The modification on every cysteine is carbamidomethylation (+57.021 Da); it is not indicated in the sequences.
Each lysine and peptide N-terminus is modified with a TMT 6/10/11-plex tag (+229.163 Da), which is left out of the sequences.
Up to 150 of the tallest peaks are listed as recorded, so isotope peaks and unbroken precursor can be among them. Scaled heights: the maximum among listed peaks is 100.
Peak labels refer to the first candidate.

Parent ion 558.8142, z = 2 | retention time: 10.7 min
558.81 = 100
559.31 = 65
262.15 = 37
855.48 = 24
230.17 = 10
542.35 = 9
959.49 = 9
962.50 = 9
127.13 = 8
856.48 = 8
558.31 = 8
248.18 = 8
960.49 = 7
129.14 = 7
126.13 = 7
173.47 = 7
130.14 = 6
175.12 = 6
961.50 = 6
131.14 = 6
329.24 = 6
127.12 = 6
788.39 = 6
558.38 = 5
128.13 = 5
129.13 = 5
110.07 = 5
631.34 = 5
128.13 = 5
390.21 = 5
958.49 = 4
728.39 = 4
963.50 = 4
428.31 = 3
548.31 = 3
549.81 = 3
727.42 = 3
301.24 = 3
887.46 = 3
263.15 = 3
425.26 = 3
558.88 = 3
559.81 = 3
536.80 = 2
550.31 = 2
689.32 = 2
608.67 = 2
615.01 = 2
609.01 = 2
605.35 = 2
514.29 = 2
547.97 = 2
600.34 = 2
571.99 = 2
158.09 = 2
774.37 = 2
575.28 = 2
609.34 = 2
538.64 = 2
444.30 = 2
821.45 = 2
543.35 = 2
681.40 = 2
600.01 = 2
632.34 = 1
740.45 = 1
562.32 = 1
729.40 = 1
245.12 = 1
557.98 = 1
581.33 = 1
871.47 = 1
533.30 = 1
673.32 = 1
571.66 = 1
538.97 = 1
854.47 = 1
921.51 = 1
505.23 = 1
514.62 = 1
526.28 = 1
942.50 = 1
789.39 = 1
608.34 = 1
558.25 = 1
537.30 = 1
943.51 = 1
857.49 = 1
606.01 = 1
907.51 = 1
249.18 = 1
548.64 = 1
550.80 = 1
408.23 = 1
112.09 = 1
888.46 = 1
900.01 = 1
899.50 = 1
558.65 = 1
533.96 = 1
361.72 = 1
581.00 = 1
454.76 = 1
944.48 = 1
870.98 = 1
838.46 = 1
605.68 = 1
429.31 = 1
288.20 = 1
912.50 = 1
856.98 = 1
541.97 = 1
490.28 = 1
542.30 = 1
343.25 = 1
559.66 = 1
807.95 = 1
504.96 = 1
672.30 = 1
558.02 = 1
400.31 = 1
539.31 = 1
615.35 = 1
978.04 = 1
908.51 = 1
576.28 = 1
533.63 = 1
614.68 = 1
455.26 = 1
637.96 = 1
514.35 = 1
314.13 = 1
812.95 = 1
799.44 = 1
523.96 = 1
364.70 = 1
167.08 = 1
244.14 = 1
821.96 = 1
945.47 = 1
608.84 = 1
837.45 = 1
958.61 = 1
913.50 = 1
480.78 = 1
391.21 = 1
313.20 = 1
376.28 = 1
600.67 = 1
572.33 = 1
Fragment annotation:
y1 +R 175.12
y2 +S 262.15
y5 +PTD 575.28
y6 +N 689.32
y7 +V 788.39
b1 +V 329.24
b2 +V 428.31
b3 +N 542.35
b5 +PT 740.45
b6 +D 855.48
b7 +S 942.50
y1-NH3 158.09
y2-H2O 244.14
y2-NH3 245.12
y6-NH3 672.30
b6-NH3 838.46
a1 301.24
a2 400.31
a3 514.35
precursor-H2O++ 549.81
precursor++ 558.81
int(PTD) 314.13
R-NH3 immonium 112.09
cleaved tag 230.17
reporter 126.13
reporter 127.12
reporter 127.13
reporter 128.13
reporter 128.13
reporter 129.13
reporter 129.14
reporter 130.14
reporter 131.14
y2 iso1 263.15
b2 iso1 429.31
b3 iso1 543.35
precursor-H2O++ iso1 550.31
precursor-H2O++ iso2 550.80
precursor++ iso1 559.31
precursor++ iso2 559.81
y5 iso1 576.28
y7 iso1 789.39
b6 iso1 856.48
b7 iso1 943.51
Rank 1: VVNPTDSR
Reliability: confident
Molecular formula: C44[13C]4H82N13[15N]O16; Theoretical neutral mass: 1115.6138 Da; Backbone bonds with an ion: 6 of 7; Protein match: Golgi apparatus membrane protein TVP23 (CTHT_0009830, G0S0F4); Protein positions: 54-61; Neutral mass: 1115.614 Da; Order taken from the database: P4-T5

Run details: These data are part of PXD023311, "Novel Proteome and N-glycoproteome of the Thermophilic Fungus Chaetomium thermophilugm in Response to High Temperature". The biological source of the sample is Thermochaetoides thermophila. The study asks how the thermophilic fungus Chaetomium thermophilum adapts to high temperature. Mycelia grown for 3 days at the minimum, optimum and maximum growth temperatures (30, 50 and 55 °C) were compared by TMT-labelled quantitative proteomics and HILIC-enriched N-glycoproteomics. Sample conditions: strain: CGMCC 3.17990; material: mycelium; medium: CCM medium; time: 3 days growth; temperature: 30, 50 and 55 °C mixed in one TMT set; fraction: 18. Cleavage enzyme: trypsin. Acquisition: HCD on Q Exactive Plus.